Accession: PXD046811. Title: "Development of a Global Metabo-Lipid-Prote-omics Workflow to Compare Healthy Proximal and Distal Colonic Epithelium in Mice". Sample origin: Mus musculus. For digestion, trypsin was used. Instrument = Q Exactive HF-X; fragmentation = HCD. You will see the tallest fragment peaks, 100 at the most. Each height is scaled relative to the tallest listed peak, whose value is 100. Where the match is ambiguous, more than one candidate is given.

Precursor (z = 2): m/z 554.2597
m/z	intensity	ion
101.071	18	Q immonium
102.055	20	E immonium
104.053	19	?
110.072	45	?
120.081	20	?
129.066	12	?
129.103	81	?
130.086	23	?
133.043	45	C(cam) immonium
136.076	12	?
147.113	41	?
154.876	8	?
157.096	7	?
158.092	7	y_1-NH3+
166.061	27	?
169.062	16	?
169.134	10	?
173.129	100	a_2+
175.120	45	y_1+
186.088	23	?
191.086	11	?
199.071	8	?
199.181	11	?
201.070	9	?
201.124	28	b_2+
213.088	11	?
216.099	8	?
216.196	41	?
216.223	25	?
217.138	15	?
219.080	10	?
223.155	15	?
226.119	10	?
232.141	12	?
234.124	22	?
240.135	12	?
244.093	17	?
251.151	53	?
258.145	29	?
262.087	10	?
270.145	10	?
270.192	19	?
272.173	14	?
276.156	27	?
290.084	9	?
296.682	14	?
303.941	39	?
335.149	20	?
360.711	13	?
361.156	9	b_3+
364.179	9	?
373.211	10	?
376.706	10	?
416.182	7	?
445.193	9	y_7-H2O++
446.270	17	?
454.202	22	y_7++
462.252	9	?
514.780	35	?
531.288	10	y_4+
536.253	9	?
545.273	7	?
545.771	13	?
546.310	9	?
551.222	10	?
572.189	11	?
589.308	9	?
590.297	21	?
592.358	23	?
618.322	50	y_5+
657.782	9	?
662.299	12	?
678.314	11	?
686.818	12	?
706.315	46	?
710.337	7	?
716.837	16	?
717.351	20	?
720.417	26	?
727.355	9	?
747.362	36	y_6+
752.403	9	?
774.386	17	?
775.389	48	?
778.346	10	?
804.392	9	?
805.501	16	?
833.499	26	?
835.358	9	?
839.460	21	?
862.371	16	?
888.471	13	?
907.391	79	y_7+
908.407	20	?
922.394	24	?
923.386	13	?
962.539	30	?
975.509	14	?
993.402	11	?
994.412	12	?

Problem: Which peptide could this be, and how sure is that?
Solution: SLC[Carbamidomethyl]ESEQVR [0.99]
Likely interfering peptide: RLPPQQIEK/2 at m/z 554.83, with y_1+ (147.113), b_2+ (270.192), y_2+ (276.156), b_5+ (592.358), b_6+ (720.417), b_7+ (833.499), y_7+ (839.460), b_8+ (962.539)